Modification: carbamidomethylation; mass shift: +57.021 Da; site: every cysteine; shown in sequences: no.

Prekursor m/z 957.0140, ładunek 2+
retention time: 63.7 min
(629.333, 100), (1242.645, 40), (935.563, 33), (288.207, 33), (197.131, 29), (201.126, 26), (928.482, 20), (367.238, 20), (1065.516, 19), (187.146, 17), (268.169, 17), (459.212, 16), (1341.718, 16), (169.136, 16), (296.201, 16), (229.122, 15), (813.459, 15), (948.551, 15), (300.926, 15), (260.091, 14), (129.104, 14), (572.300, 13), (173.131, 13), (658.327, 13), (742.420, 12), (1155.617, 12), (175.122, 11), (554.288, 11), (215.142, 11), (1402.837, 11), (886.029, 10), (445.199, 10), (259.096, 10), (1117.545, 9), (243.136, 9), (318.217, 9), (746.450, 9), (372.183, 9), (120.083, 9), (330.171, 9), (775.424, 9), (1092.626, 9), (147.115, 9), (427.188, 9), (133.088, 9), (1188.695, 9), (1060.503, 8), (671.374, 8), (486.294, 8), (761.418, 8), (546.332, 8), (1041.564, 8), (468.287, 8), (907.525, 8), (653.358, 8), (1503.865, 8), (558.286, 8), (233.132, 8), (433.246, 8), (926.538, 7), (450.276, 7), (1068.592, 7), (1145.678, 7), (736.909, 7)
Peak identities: 175.122 y1+ | 288.207 y2+ | 629.333 y5+ | 742.420 y6+ | 813.459 y7+ | 928.482 y8+ | 1041.564 y9+ | 1155.617 y10+ | 1242.645 y11+ | 1341.718 y12+ | 215.142 b2+ | 459.212 b4+ | 572.300 b5+ | 671.374 b6+ | 197.131 b2-H2O+ | 554.288 b5-H2O+ | 653.358 b6-H2O+ | 187.146 a2+ | 201.126 internal-DL-CO | 229.122 internal-DL | 243.136 internal-IE
Best hit: TIEDLVSNLDAIPEDIR
Confidence: 55%
Could also be: TVEELVSNLDAIPEDIR (35%)

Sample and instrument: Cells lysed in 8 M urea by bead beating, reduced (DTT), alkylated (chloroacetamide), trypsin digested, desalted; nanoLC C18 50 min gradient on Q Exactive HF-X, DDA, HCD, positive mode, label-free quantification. Sample conditions: material: bacterial cells; medium: meat simulation medium; time: exponential growth phase. For digestion, trypsin was used. Spectra were recorded on Q Exactive HF-X using HCD fragmentation.